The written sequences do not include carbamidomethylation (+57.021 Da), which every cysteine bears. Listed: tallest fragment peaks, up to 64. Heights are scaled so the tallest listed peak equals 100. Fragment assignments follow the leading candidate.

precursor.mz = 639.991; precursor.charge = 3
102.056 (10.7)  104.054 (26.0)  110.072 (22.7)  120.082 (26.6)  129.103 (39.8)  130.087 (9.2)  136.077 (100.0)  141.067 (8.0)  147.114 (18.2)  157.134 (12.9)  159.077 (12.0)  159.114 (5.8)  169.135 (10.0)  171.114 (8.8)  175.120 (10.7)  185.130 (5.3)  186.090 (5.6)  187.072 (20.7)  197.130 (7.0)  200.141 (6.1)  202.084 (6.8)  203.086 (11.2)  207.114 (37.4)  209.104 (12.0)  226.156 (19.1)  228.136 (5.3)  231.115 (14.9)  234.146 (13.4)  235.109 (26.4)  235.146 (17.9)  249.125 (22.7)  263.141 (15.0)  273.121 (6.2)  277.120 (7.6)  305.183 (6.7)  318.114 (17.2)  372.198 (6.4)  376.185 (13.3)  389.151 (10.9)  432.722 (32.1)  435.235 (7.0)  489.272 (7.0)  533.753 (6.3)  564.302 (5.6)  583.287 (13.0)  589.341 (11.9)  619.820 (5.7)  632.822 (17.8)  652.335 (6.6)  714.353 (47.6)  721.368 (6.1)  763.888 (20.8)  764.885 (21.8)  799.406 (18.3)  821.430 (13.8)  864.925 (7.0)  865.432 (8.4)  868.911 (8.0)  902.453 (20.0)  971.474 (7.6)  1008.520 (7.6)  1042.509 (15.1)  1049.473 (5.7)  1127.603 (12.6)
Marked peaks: 102.056 [a1]; 120.082 [Imm-F]; 129.103 [y1-H2O]; 130.087 [y1-NH3]; 147.114 [y1]; 209.104 [y4-NH3++]; 234.146 [y2]; 249.125 [a2]; 273.121 [int SNA]; 277.120 [b2]; 305.183 [y3]; 372.198 [b3-H2O]; 564.302 [y10++]; 619.820 [y11-H2O++]; 721.368 [y13++]; 764.885 [y14++]; 821.430 [y15++]; 902.453 [y8]; 1127.603 [y10]
Candidate: EFLSNAEPKPIEEEASK [99%]
Modified residues: none; Monoisotopic mass: 1916.9367 Da; Explained intensity: 27%; Bonds covered: 8 of 16; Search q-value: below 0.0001; Source protein: ATP synthase subunit gamma (ATP3, A0A1D8PRY3); Species: Candida albicans; Residues the ladder does not order: E1-F2, N5-E7, P8-K9, P10-E14

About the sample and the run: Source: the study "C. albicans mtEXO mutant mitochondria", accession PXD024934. The biological material was derived from Candida albicans. Conditions of this sample: material: isolated mitochondria; extract: FASP trypsin digest. The proteins had been digested by trypsin. Acquired on LTQ Orbitrap Elite with HCD.